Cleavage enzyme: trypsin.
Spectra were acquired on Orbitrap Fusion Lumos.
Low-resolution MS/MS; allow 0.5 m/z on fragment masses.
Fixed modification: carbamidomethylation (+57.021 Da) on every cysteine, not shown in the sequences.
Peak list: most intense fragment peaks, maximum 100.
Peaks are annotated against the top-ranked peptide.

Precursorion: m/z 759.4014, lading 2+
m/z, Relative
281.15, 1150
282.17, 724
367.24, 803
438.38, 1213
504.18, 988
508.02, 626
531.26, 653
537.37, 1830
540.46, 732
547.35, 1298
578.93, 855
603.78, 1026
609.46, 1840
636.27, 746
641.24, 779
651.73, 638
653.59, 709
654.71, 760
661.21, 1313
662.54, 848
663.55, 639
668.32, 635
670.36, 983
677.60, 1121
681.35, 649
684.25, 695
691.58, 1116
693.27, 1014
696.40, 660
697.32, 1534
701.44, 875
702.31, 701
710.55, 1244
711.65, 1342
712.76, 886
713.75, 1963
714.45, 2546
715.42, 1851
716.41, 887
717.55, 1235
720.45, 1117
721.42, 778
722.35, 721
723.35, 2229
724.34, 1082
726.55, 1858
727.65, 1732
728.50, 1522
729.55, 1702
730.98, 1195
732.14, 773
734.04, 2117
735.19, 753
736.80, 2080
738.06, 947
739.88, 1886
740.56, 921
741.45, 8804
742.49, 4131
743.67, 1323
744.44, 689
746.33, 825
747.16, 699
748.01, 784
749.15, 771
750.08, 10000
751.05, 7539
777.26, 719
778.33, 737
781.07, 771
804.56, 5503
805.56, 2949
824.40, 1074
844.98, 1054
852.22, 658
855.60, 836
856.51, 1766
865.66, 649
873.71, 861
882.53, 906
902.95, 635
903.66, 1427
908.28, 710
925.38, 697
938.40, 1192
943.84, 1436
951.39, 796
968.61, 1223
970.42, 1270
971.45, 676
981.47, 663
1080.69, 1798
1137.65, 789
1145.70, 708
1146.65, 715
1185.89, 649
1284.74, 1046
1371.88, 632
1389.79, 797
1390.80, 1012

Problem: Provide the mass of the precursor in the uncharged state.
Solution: With 1.00728 as the proton mass, (m/z − 1.00728) × 2 = 1516.788 Da.

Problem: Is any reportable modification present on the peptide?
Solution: No modification to report.

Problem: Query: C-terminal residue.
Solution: Residue: lysine (K).

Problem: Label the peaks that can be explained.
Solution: y4+ (438.38) | y5+ (537.37) | y8+ (804.56) | y9+ (903.66) | y11+ (1145.70) | y13+ (1389.79) | b6+ (714.45) | b8+ (882.53) | b9+ (981.47) | b10+ (1080.69) | b11+ (1137.65) | b12+ (1284.74) | b6-H2O+ (696.40) | b6-NH3+ (697.32) | prec-H2O++ (750.08) | y8+ 13C (805.56)

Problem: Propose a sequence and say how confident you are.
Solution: KDENQVPAVVGFSK (prob. 0.99)

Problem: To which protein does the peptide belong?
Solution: Nidogen-1 (Nid1, P08460), residues 120 to 133 (other genes whose proteins hold it: 1).

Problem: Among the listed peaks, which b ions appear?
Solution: b6, b8, b9, b10, b11 and b12.

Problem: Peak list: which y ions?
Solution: y4, y5, y8, y9, y11 and y13.

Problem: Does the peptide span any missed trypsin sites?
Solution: The chain stayed uncut after K1, which makes 1.